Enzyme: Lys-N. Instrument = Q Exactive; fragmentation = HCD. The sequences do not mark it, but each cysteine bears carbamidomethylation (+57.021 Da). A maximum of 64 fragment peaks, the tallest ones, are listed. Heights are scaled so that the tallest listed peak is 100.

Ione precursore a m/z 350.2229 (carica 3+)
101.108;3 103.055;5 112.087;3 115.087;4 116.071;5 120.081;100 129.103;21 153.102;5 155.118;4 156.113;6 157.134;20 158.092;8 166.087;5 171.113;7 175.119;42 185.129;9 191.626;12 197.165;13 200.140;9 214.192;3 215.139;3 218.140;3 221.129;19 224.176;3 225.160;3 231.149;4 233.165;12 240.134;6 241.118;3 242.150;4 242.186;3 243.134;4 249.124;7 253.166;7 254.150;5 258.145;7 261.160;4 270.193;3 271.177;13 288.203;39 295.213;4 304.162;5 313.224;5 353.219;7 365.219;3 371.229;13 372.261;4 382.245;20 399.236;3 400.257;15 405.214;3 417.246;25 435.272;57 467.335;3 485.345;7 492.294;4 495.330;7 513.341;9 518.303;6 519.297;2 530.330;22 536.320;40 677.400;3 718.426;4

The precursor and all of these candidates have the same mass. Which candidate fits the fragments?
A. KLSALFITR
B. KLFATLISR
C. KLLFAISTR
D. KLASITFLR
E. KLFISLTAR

D fits best.

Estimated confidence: 99%
Annotation:
175.119  y(1)
288.203  y(2)
435.272  y(3)
218.140  y(3)++
536.320  y(4)
242.186  b(2)
313.224  b(3)
400.257  b(4)
513.341  b(5)
158.092  y(1)-NH3
270.193  y(2)-H2O
271.177  y(2)-NH3
519.297  y(4)-NH3
718.426  y(6)-H2O
224.176  b(2)-H2O
225.160  b(2)-NH3
295.213  b(3)-H2O
382.245  b(4)-H2O
191.626  b(4)-H2O++
495.330  b(5)-H2O
101.108  a(1)
214.192  a(2)
372.261  a(4)
485.345  a(5)
157.134  internal-LA-CO
185.129  internal-LA
215.139  internal-IT
221.129  internal-TF-CO
233.165  internal-FL-CO
249.124  internal-TF
261.160  internal-FL
112.087  R-NH3 immonium
120.081  F immonium